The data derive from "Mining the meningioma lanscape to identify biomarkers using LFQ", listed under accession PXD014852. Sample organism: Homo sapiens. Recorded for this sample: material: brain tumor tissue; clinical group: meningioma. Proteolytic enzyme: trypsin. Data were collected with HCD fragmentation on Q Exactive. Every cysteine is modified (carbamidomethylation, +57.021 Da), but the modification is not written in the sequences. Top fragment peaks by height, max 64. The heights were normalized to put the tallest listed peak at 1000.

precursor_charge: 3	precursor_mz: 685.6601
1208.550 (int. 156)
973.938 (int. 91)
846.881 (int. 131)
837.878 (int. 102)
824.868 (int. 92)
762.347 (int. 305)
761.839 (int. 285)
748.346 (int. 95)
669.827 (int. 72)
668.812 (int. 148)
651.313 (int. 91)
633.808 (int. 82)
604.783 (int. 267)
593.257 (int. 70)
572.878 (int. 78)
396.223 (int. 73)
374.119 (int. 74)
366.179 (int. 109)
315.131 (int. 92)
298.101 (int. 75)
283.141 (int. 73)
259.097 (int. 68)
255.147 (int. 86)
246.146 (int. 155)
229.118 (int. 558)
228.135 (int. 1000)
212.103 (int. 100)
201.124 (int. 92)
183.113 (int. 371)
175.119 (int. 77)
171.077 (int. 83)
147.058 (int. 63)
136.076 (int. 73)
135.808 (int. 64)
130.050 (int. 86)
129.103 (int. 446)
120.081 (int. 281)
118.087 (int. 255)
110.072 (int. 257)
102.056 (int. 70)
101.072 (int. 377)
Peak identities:
y1: 118.087
y2: 246.146
b2: 229.118
b3: 366.179
b10: 1208.550
b10²⁺: 604.783
b11²⁺: 668.812
b13²⁺: 761.839
y2-H2O: 228.135
b15-H2O²⁺: 846.881
a2: 201.124
internal-QGE: 315.131
internal-DEE: 374.119
imm. Q: 101.072
imm. E: 102.056
imm. H: 110.072
b13²⁺ iso1: 762.347
Suggested sequence: VEHQNKDEEVQGETSVQV
ID confidence: fairly confident
Formula: C84H135N25O35; Monoisotopic mass: 2053.9552 Da; Intensity explained: 61%; Backbone bonds with an ion: 7 of 17